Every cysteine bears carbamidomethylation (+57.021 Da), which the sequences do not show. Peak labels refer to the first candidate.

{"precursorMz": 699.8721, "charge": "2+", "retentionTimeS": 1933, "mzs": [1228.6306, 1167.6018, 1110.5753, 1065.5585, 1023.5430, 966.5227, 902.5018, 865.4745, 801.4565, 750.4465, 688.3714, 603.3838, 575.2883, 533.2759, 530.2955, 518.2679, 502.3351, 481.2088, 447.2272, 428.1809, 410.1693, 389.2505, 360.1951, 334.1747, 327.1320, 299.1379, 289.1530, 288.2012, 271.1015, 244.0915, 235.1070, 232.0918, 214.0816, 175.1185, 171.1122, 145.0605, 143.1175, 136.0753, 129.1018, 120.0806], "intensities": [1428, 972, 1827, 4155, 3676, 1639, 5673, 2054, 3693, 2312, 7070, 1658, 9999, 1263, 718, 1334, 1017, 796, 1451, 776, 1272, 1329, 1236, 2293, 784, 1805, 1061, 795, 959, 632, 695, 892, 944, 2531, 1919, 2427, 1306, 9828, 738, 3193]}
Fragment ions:
- y1 +R, 175.1185
- y3 +GQ, 360.1951
- y4 +S, 447.2272
- y5 +A, 518.2679
- y6 +G, 575.2883
- y7 +I, 688.3714
- y8 +L, 801.4565
- y9 +T, 902.5018
- y10 +Y, 1065.5585
- y11 +Y, 1228.6306
- b2 +VA, 171.1122
- b3 +Y, 334.1747
- a2, 143.1175
- internal-SG, 145.0605
- internal-AY, 235.1070
- internal-YY-CO, 299.1379
- internal-YY, 327.1320
- internal-YYT-H2O, 410.1693
- internal-YYT, 428.1809
- imm Y, 136.0753
Interpretation: VAYYTLIGASGQR - 0.99
Mods: none; Chemical formula: C63H99N17O19; Theoretical neutral mass: 1397.7303 Da; Cleavages seen: 10 of 12; Protein: Complement C3 (C3, P01024); Residues: 532-544; Protein's organism: Homo sapiens; Measured neutral mass: 1397.730 Da; Order not fixed by the main ion series: V1-A2, G11-Q12

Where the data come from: The origin of the sample is Homo sapiens. The sample: material: urine; clinical group: healthy; extract: protein fraction (ultrafiltration retentate, digested); fraction: fraction 3-5; method: LC-MS/MS, Q Exactive. Peptide fragmentation: HCD.